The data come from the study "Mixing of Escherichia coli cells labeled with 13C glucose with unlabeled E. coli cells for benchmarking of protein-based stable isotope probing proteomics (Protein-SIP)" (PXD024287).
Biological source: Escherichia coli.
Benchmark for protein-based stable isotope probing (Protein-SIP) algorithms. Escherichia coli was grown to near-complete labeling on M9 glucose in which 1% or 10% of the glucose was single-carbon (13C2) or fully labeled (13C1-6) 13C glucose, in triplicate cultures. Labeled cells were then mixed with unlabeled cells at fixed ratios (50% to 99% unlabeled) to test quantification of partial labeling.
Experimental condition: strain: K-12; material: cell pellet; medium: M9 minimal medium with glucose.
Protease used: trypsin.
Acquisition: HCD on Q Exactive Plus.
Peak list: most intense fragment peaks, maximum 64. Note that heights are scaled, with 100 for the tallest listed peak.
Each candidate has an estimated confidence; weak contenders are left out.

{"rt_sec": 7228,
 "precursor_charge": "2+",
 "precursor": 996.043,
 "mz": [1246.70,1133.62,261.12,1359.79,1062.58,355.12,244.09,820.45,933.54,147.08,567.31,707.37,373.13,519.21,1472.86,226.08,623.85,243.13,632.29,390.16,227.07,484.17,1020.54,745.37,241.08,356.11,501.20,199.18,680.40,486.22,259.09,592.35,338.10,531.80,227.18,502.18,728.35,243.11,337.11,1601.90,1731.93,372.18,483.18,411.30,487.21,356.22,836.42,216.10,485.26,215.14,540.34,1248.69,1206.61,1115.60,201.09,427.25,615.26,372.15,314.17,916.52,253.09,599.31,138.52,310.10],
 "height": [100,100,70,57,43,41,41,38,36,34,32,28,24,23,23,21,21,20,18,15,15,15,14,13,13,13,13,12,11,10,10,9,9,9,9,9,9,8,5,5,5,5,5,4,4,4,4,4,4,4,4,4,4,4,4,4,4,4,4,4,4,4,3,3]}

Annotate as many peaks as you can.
{"147.08": "y(1)", "261.12": "y(2)", "390.16": "y(3)", "519.21": "y(4)", "632.29": "y(5)", "745.37": "y(6)", "227.18": "b(2)", "592.35": "b(5)", "707.37": "b(6)", "820.45": "b(7)", "933.54": "b(8)", "1062.58": "b(9)", "531.80": "b(9)++", "1133.62": "b(10)", "567.31": "b(10)++", "1246.70": "b(11)", "623.85": "b(11)++", "1359.79": "b(12)", "680.40": "b(12)++", "1472.86": "b(13)", "1601.90": "b(14)", "243.11": "y(2)-H2O", "244.09": "y(2)-NH3", "372.15": "y(3)-H2O", "373.13": "y(3)-NH3", "501.20": "y(4)-H2O", "502.18": "y(4)-NH3", "615.26": "y(5)-NH3", "728.35": "y(6)-NH3", "1115.60": "b(10)-H2O", "199.18": "a(2)", "201.09": "int(EA)", "215.14": "int(LE-CO)", "241.08": "int(EE-H2O)", "243.13": "int(LE)", "253.09": "int(HD)", "259.09": "int(EE)", "314.17": "int(LEA)", "356.22": "int(LLE)", "411.30": "int(ALLI)", "427.25": "int(LLEA)", "485.26": "int(LIEE)", "486.22": "int(IEEN)"}

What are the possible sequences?
- LLHDLDLLEALLIEENQ, 99%

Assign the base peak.
What appears at m/z 1246.70 is b(11), namely the first 11 residues (LLHDLDLLEAL), charge 1+.